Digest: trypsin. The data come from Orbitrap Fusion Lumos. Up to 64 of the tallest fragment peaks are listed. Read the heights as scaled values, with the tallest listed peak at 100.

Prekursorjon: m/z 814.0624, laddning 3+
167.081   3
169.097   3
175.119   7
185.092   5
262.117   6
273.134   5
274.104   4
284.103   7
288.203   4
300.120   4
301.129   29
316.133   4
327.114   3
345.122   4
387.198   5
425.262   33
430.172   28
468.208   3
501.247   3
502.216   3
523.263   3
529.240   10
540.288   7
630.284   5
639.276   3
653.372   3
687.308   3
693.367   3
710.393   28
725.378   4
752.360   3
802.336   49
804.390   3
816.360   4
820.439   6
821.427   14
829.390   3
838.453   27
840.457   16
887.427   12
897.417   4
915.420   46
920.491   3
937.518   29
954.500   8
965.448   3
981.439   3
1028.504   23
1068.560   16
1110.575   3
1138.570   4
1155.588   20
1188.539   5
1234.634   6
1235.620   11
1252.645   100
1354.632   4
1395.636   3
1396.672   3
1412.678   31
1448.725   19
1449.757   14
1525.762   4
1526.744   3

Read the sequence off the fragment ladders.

Precursor m/z 814.0624, charge 3+, neutral mass 2439.165 Da.

Reading the y ions from the C-terminus, with water plus a proton (19.018) as the start:
y1 175.119: +156.101 = R
y2 288.203: +113.084 = L/I
y3 425.262: +137.059 = H
y4 540.288: +115.026 = D
y5 653.372: +113.084 = L/I
y6 710.393: +57.021 = G
y7 838.453: +128.060 = Q
y8 937.518: +99.065 = V
y9 1068.560: +131.042 = M
y10 1155.588: +87.028 = S
y11 1252.645: +97.057 = P
y12 1412.678: +160.033 = C(+57.02)
y13 1525.762: +113.084 = L/I
Going from the last y ion to the whole peptide (MH+): 914.41 = an unread stretch

b series, read from the N-terminus, starting from a proton (1.007):
b2 301.129: +300.122 = a gap that fits H + Y, or N + W (order open)
b3 430.172: +129.043 = E
b4 529.240: +99.068 = V
b5 630.284: +101.044 = T
b6 687.308: +57.024 = G
b7 802.336: +115.028 = D
b8 915.420: +113.084 = L/I
b9 1028.504: +113.084 = L/I
b10 1188.539: +160.035 = C(+57.02)

From these steps alone: [gap 300.122]EVTGDLLC(+57.02)PSMVQGLDHLR. Each L may be isoleucine.

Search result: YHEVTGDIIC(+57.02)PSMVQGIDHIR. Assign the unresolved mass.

300.122 = YH (calculated 300.122)
Whole peptide: calculated 2439.168 Da, measured 2439.165.

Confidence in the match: 99%
Matched peaks:
- int(PS-18), 167.081
- y1, 175.119
- int(PS), 185.092
- a2, 273.134
- int(TGD), 274.104
- y2, 288.203
- b2, 301.129
- int(PSM), 316.133
- int(C(+57.02)PS-18), 327.114
- int(C(+57.02)PS), 345.122
- y3, 425.262
- b3, 430.172
- a4, 501.247
- y4-17, 523.263
- b4, 529.240
- y4, 540.288
- b5, 630.284
- y5, 653.372
- b6, 687.308
- y6-17, 693.367
- y6, 710.393
- b7, 802.336
- y7-18, 820.439
- y7-17, 821.427
- y7, 838.453
- a8, 887.427
- b8-18, 897.417
- b8, 915.420
- y8-17, 920.491
- y8, 937.518
- b9, 1028.504
- y9, 1068.560
- y10-17, 1138.570
- y10, 1155.588
- b10, 1188.539
- y11-18, 1234.634
- y11-17, 1235.620
- y11, 1252.645
- y12, 1412.678
- y13, 1525.762